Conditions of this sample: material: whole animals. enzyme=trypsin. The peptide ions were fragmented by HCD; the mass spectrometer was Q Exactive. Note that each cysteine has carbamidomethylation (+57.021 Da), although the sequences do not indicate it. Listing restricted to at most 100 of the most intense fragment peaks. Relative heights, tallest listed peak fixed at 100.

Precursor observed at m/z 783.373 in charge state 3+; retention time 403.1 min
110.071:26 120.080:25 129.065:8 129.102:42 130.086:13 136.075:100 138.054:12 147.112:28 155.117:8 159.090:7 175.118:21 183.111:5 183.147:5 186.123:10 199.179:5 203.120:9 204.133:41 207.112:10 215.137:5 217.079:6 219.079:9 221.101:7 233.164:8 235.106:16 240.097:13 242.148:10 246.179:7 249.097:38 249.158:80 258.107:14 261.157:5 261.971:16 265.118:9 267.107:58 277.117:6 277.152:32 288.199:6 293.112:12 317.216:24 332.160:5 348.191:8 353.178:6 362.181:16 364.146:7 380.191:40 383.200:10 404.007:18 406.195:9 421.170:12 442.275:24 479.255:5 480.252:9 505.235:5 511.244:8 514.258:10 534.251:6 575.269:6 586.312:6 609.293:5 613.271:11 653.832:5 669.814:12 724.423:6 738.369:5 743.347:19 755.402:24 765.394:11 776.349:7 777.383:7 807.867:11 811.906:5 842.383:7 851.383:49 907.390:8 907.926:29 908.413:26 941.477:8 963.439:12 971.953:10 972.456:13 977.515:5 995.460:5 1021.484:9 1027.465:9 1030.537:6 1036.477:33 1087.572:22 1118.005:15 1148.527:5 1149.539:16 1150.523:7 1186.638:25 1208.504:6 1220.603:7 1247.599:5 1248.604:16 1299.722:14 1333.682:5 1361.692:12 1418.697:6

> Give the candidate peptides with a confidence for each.
#1 IYEQLSEFISEEDREAFSR, probability 99%

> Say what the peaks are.
ion	m/z
y1	175.118
y4	480.252
y5	609.293
y6	765.394
y6++	383.200
y8++	505.235
y10++	613.271
y11++	669.814
y12++	743.347
y13++	807.867
y14++	851.383
y15++	907.926
y16++	971.953
y17++	1036.477
y18++	1118.005
b2	277.152
b3	406.195
b4	534.251
y10-NH3	1208.504
y14-H2O++	842.383
y16-NH3++	963.439
y17-H2O++	1027.465
a2	249.158
internal-FIS	348.191
internal-SEF	364.146
internal-YEQ	421.170
immonium F	120.080
immonium Y	136.075
y16++ isotope	972.456

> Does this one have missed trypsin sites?
Missed cleavages: 1; C-terminal to R14.

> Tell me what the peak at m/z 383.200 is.
For m/z 383.200, the assignment is y6++: the last 6 residues (REAFSR), charge 2+.

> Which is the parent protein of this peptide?
Uncharacterized protein (TRIADDRAFT_25019, B3RXU7, Trichoplax adhaerens), residues 606 to 624.

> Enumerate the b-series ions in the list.
b2, b3 and b4.